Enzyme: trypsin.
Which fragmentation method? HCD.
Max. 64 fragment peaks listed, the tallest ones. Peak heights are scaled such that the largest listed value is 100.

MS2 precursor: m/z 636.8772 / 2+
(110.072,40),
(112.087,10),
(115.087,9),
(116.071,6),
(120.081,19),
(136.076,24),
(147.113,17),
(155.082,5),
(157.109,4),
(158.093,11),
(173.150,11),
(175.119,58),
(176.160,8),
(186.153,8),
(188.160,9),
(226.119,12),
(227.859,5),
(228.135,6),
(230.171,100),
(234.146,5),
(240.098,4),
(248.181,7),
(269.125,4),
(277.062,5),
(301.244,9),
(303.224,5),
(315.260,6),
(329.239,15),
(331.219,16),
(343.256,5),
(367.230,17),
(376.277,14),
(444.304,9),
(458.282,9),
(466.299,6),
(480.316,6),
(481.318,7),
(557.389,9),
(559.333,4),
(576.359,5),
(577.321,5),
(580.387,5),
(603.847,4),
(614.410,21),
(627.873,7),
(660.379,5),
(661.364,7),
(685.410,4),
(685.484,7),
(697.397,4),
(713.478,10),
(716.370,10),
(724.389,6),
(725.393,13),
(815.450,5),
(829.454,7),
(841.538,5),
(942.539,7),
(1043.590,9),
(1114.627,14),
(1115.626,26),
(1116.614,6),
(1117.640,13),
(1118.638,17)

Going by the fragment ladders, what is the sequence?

For precursor m/z 636.8772 and charge 2+: neutral mass 1271.740 Da.

The y series is read from the C-terminus and starts from water plus a proton (19.018):
y1 175.119: +156.101 = R
y ion 716.370: +541.251 = an unread stretch
y ion 829.454: +113.084 = L/I
y ion 942.539: +113.085 = L/I
From the last y ion to the intact peptide (MH+): 330.21 = T with the terminal +229.16

Starting from a proton (1.007), the b series reads from the N-terminus:
b1 331.219: +330.212 = T with the terminal +229.16
b2 444.304: +113.085 = L/I
b3 557.389: +113.085 = L/I
b4 614.410: +57.021 = G
b5 713.478: +99.068 = V
b6 841.538: +128.060 = Q
From: last b ion; to: whole peptide (MH+ - H2O); difference: 413.20 = an unread stretch

Across the two ladders, b 841.538 to the complement of y 175.119: 257.10 = tentatively A + W, or C(+57.02) + P, or E + Q, order unknown

Combined: [TMT6plex]-TLLGVQ<gap 257.10>R. These steps give only the mass of each gap. L stands for leucine or isoleucine, which have the same mass.

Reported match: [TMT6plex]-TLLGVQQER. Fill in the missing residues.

QE accounts for the 257.10 gap (calc. 257.101).
Whole peptide: calculated 1271.740 Da, measured 1271.740.

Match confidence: almost certain
Peaks accounted for: 112.087 is imm. R-NH3, 157.109 is y1-H2O, 158.093 is y1-NH3, 175.119 is y1, 230.171 is intact tag, 303.224 is a1, 331.219 is b1, 444.304 is b2, 557.389 is b3, 614.410 is b4, 627.873 is parent-H2O++, 685.484 is a5, 713.478 is b5, 716.370 is y6, 829.454 is y7, 841.538 is b6, 942.539 is y8